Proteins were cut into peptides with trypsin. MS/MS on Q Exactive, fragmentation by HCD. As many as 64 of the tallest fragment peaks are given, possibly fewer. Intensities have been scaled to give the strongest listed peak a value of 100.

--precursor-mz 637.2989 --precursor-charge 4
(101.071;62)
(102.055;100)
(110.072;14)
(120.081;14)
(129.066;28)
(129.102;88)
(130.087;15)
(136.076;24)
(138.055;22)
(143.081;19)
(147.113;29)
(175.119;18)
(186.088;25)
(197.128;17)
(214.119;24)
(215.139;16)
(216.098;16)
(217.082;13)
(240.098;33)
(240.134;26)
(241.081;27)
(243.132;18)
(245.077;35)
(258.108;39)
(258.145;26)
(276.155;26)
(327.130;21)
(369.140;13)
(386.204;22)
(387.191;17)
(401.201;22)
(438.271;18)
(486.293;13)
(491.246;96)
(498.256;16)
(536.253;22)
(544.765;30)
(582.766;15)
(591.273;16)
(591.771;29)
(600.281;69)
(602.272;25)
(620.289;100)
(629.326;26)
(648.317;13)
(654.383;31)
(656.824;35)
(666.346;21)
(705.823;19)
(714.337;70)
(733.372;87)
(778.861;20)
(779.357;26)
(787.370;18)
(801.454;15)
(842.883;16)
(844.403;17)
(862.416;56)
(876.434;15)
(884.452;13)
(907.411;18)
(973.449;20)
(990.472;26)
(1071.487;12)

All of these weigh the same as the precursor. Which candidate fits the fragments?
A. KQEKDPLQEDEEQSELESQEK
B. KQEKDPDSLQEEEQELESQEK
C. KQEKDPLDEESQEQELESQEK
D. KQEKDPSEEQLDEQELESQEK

Result: D, KQEKDPSEEQLDEQELESQEK.

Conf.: 99%
Explained peaks:
101.07,Imm-Q
102.06,Imm-E
120.08,b2-H2O 2+
129.10,y1-H2O
130.09,y1-NH3
147.11,y1
215.14,int(EL-CO)
216.10,int(SQ)
217.08,int(SE)
240.10,int(QE-H2O)
240.13,b2-NH3
243.13,int(EL)
245.08,int(DE)
258.11,int(QE)
258.15,y2-H2O
276.16,y2
386.20,b3
387.19,y3-NH3
491.25,y4
536.25,b9 2+
591.27,b10-H2O 2+
591.77,b10-NH3 2+
600.28,b10 2+
620.29,y5
629.33,b5
656.82,b11 2+
705.82,b12-NH3 2+
714.34,b12 2+
733.37,y6
778.86,b13 2+
779.36,b13 2+ M+1
842.88,b14 2+
844.40,y7-H2O
862.42,y7
907.41,b15 2+
973.45,y8-NH3
990.47,y8
1071.49,b9